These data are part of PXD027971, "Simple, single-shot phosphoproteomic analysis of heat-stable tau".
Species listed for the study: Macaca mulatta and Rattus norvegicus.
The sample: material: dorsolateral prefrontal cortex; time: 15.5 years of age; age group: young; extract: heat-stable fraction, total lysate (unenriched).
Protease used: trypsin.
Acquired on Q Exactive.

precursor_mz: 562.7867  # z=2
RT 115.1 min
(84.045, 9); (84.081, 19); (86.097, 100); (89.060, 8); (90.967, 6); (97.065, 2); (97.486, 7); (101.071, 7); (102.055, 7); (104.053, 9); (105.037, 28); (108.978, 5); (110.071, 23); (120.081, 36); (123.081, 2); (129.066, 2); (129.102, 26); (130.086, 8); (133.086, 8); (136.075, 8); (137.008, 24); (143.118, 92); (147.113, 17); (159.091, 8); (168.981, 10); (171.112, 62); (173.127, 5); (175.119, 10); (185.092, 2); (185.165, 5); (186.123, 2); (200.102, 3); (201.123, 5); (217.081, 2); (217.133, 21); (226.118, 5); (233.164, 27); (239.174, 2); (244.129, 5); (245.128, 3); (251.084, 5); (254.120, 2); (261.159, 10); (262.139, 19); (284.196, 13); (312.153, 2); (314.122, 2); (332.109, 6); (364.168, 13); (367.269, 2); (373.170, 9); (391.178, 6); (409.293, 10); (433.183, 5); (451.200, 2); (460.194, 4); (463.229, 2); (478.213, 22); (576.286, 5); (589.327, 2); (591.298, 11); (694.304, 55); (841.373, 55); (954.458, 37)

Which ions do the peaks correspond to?
84.045: imm E-H2O, 84.081: imm K-NH3, 86.097: imm L/I, 102.055: imm E, 120.081: imm F, 129.102: y1-H2O, 130.086: y1-NH3, 143.118: a2, 147.113: y1, 171.112: b2, 173.127: LS-CO internal, 201.123: LS internal, 217.081: SE internal, 233.164: LF-CO internal, 244.129: y2-H2O, 251.084: FC internal, 261.159: LF internal, 262.139: y2, 284.196: b3, 332.109: SED internal, 364.168: LFC internal, 373.170: y3-H2O, 391.178: y3, 451.200: FCLS internal, 478.213: y4, 591.298: y5, 694.304: y6, 841.373: y7, 954.458: y8

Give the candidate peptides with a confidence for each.
1. AVLFCLSEDK: firm

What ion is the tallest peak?
You are looking at imm L/I at m/z 86.097, which corresponds to the immonium ion of leucine or isoleucine.

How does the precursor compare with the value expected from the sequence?
theoretical_mz=562.7864; error=+0.4 ppm.